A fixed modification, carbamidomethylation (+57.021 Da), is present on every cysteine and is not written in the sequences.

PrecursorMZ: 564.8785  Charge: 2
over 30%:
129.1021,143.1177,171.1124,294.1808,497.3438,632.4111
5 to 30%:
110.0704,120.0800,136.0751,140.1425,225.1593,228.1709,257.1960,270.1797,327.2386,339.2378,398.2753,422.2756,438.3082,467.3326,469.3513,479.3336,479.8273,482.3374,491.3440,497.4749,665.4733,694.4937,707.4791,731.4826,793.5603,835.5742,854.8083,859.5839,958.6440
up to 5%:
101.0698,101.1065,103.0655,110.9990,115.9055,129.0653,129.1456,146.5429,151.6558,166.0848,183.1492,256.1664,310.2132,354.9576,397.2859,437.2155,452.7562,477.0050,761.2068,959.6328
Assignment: AVVKVPLKKF, 0.99
PTMs: none; Molecular formula: C56H97N13O11; Monoisotopic mass: 1127.7431 Da; Precursor mass error: -0.5 ppm; Explained intensity: 64%; Backbone bonds with an ion: 7 of 9; From protein: Gastricsin (PGC, P20142); Position in protein: 17-26; Taxon: Homo sapiens
Peak labels:
101.11: imm(K)
120.08: imm(F)
143.12: a2
166.08: y1
171.11: b2
228.17: int. VK
257.20: int. KK
270.18: b3
294.18: y2
310.21: int. VPL
327.24: int. VVK
339.24: int. PLK
398.28: b4
422.28: y3
438.31: int. KVPL
467.33: int. PLKK
469.35: a5
479.33: b5-H2O
479.83: y8²⁺
482.34: b9²⁺
497.34: b5
632.41: y5
707.48: b7
731.48: y6
835.57: b8
958.64: y8

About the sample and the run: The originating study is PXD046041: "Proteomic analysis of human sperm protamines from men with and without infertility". Source species: Homo sapiens. The study assesses protamine isoforms and post-translational modifications in human sperm to find how they differ in infertile men with reduced sperm motility or low sperm count. Sperm from fertile normozoospermic men, infertile asthenozoospermic men and infertile oligoasthenoteratozoospermic men were analysed by top-down and bottom-up LC-MS. These bottom-up runs digest gel-isolated protamine bands with trypsin, chymotrypsin or elastase. Experimental condition: material: sperm; extract: acid-extracted protamines, gel bands of protamine 1 and 2. Proteolytic enzyme: chymotrypsin. Run on Orbitrap Fusion Lumos.